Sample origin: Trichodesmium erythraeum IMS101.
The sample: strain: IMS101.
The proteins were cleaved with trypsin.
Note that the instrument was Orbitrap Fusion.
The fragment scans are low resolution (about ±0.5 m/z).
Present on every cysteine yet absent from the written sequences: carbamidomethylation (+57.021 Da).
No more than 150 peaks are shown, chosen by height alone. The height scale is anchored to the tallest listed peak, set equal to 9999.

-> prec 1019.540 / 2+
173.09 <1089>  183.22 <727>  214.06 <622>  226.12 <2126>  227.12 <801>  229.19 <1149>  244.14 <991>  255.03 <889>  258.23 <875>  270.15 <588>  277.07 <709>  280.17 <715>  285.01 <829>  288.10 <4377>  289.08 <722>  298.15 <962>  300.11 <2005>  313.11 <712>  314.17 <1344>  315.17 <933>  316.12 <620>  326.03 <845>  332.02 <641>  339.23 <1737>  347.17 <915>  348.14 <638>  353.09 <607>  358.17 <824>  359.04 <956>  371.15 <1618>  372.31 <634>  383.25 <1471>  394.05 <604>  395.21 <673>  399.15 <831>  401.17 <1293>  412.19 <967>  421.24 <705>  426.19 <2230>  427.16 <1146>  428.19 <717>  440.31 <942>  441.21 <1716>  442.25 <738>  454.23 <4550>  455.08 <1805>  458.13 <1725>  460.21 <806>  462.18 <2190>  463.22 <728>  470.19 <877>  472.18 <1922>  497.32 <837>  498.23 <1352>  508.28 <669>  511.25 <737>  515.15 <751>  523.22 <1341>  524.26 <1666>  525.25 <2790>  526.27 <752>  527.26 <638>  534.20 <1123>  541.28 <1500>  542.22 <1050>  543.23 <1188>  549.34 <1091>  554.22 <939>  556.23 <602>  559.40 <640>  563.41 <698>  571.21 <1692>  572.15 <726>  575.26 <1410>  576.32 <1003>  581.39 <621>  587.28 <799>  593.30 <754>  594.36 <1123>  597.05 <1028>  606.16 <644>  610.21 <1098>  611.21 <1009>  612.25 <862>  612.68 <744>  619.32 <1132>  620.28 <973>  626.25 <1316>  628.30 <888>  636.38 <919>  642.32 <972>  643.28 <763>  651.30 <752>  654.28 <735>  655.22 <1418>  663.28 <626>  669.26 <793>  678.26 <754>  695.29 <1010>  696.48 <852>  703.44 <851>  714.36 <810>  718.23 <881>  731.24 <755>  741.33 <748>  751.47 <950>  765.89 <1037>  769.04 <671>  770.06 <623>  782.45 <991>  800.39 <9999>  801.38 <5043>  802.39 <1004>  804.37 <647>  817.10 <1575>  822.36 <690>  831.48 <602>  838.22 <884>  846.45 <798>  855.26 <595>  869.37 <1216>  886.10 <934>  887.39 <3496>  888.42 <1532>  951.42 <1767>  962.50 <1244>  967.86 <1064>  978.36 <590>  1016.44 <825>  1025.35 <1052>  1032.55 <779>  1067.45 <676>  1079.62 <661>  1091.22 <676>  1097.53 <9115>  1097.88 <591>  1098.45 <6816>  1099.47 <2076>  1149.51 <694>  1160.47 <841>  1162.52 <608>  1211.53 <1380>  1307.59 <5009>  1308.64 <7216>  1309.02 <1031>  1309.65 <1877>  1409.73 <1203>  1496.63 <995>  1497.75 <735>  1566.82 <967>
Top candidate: TADLAASTPLPLSPQIDAEK
ID confidence: 0.99
Mods: none; Intensity explained: 35%; From protein: Pheophorbide a oxygenase (Tery_3793, Q10Y35); Protein's organism: Trichodesmium erythraeum; Neutral mass: 2037.065 Da
Annotated peaks:
173.09  b2
270.15  b3-H2O
288.10  b3
347.17  y3
383.25  b4-H2O
401.17  b4
454.23  b5-H2O
455.08  b5-H2O iso1
462.18  y4
463.22  y4 iso1
472.18  b5
515.15  a6
525.25  b6-H2O
526.27  b6-H2O iso1
543.23  b6
549.34  y10++
575.26  y5
654.28  y12++
703.44  y6 or a8
731.24  b8
800.39  y7
801.38  y7 iso1
869.37  y8-H2O
887.39  y8
888.42  y8 iso1
1079.62  y10-H2O
1097.53  y10
1307.59  y12
1566.82  y15